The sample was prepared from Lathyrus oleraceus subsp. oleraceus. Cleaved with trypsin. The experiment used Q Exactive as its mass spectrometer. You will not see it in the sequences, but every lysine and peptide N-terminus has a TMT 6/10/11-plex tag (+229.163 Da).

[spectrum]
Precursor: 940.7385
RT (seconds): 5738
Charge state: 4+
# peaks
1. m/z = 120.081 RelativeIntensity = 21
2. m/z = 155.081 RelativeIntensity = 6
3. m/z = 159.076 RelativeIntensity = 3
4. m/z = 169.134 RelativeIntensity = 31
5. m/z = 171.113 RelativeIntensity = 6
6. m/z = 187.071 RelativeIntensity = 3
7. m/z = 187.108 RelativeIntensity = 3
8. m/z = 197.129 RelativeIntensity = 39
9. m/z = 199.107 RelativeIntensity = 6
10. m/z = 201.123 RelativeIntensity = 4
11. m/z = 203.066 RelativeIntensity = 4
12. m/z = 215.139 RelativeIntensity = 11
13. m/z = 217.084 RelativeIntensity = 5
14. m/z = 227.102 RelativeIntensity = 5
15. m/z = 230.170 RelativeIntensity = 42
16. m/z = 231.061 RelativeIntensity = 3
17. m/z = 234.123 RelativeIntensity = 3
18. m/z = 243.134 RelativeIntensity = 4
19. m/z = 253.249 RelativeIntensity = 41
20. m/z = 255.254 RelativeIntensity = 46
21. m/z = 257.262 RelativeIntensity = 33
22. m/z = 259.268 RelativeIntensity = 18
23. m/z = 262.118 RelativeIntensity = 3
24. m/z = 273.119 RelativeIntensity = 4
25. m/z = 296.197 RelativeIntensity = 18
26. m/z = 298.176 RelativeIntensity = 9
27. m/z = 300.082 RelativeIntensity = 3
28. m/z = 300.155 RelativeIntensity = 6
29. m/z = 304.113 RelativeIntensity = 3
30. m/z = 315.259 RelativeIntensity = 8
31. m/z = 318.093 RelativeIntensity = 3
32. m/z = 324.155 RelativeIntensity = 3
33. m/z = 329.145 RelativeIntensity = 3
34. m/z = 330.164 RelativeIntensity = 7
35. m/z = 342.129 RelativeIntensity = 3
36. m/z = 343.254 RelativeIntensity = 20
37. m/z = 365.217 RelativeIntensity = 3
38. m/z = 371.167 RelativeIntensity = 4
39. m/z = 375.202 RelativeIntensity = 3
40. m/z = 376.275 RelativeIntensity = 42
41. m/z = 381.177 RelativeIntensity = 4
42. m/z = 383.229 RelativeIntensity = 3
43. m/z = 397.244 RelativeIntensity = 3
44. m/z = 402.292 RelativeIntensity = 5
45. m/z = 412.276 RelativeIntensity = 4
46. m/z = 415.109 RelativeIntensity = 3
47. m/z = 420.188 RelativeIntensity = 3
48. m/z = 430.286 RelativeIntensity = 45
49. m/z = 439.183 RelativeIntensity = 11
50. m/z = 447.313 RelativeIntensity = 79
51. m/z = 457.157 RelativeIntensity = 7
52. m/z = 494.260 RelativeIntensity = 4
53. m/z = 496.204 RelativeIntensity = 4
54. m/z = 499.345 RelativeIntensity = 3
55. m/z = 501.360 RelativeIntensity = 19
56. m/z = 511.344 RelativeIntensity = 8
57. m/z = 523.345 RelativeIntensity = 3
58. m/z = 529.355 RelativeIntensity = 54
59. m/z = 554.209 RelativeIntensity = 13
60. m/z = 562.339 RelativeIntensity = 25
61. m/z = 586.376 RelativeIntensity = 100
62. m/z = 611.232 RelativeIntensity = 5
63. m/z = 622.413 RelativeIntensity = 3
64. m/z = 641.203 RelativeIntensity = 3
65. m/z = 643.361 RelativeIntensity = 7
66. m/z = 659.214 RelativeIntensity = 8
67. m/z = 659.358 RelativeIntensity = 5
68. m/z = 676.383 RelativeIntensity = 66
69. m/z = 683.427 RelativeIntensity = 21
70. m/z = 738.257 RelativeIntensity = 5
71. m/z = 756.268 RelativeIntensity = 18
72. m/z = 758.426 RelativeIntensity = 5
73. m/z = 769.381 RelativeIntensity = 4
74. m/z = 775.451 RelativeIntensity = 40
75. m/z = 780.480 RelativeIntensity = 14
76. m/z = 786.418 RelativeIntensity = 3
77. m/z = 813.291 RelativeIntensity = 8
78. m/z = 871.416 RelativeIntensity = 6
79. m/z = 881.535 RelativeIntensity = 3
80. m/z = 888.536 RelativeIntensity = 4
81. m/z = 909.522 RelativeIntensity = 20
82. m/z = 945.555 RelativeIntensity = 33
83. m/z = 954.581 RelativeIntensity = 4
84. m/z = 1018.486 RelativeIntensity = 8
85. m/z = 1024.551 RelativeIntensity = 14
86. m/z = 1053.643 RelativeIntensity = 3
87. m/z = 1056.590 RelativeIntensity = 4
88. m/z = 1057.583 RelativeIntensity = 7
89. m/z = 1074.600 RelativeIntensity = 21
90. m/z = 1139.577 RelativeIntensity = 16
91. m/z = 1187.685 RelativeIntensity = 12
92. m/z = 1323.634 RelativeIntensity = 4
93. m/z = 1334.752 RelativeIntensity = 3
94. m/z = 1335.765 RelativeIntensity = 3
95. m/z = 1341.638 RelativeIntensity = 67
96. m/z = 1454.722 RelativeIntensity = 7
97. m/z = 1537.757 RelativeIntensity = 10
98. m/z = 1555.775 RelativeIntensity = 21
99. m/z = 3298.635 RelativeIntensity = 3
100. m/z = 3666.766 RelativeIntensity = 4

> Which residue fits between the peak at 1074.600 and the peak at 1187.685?
The two peaks differ by 113.085; this matches leucine or isoleucine (L/I), residue mass 113.084.

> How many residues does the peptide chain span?
32 residues in total.

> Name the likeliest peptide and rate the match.
LSVGPPEDDSDITPVVSESSANFIEGLVNDAK
Confidence: 99%

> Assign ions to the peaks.
586.376 b4; 447.313 y2; 1341.638 b11; 676.383 y4; 529.355 b3; 430.286 b2; 230.170 intact tag; 376.275 y1; 775.451 y5; 197.129 int. PV; 945.555 y7; 169.134 int. PV-CO; 562.339 y3; 1555.775 b13; 1074.600 y8; 120.081 imm. F; 683.427 b5; 909.522 b7; 343.254 b1; 501.360 a3; 296.197 int. PVV; 1139.577 b9; 1024.551 b8; 780.480 b6; 554.209 int. PPEDD; 1187.685 y9; 439.183 int. PPED; 215.139 int. IT; 1537.757 b13-H2O; 298.176 int. TPV; 315.259 a1; 511.344 b3-H2O; 659.214 int. PEDDSD; 1454.722 b12; 457.157 int. PEDD; 330.164 int. DIT; 300.155 int. IEG; 199.107 int. TP; 155.081 int. GP; 171.113 int. GL; 758.426 y5-NH3; 402.292 a2; 227.102 int. PE; 659.358 y4-NH3; 217.084 int. SE; 273.119 int. SAN; 888.536 y6; 1323.634 b11-H2O; 243.134 int. IE; 1056.590 y8-H2O; 381.177 int. GPPE; 203.066 int. DS; 412.276 b2-H2O; 234.123 int. NF-CO; 318.093 int. DDS; 329.145 int. VND; 300.082 int. DDS-H2O; 324.155 int. PPE; 231.061 int. DD; 397.244 int. TPVV; 342.129 int. PED; 420.188 int. SANF; 187.108 int. SV; 187.071 int. EG; 304.113 int. SES; 375.202 int. NFI; 159.076 int. SA; 262.118 int. NF; 383.229 int. PVVS; 1335.765 y10 iso1; 881.535 a7; 1334.752 y10

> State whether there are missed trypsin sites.
The peptide contains none.

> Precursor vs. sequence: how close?
Calculated m/z: 940.7359; error: +2.8 ppm.

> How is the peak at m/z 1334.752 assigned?
m/z 1334.752 is y10: the last 10 residues (FIEGLVNDAK), charge 1+.